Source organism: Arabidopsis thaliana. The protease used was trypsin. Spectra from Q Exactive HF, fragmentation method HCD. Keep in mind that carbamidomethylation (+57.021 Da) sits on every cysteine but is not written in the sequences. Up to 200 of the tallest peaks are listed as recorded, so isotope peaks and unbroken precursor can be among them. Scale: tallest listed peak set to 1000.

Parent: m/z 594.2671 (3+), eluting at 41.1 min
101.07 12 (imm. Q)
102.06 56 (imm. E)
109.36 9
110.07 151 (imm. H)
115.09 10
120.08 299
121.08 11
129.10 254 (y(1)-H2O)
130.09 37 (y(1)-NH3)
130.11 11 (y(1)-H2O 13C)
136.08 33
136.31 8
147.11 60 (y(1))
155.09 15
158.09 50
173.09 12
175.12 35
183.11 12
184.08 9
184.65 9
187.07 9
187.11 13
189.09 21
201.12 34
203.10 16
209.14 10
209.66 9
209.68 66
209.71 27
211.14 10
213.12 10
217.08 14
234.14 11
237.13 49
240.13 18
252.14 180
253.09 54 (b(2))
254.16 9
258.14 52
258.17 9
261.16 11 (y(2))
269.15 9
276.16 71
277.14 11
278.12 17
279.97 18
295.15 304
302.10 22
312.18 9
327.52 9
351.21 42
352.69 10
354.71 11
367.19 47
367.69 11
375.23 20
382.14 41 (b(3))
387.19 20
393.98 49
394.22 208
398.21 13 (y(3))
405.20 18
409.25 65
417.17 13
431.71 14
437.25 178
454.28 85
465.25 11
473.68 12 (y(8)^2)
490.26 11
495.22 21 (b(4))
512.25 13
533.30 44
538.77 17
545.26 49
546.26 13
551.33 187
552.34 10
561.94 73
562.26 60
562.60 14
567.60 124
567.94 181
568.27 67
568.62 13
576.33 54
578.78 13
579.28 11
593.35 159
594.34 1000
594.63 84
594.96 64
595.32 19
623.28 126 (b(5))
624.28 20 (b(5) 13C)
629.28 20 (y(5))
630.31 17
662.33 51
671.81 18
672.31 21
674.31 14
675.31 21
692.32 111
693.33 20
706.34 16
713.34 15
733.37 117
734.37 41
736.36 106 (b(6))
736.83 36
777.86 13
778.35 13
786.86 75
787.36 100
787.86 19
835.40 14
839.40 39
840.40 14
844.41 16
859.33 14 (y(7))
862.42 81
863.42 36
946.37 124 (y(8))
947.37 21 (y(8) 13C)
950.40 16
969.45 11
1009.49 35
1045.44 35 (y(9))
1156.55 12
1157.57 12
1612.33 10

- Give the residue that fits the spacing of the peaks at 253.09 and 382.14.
  Observed 129.05, residue mass 129.04, matched to glutamate (E).

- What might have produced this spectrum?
  - DHELQIVSDDCAHNK (99%)

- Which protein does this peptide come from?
  Beta-1,3-galactosyltransferase 7 (B3GALT7, Q6NQB7), residues 51 to 65; it is shared, with other genes numbering 1.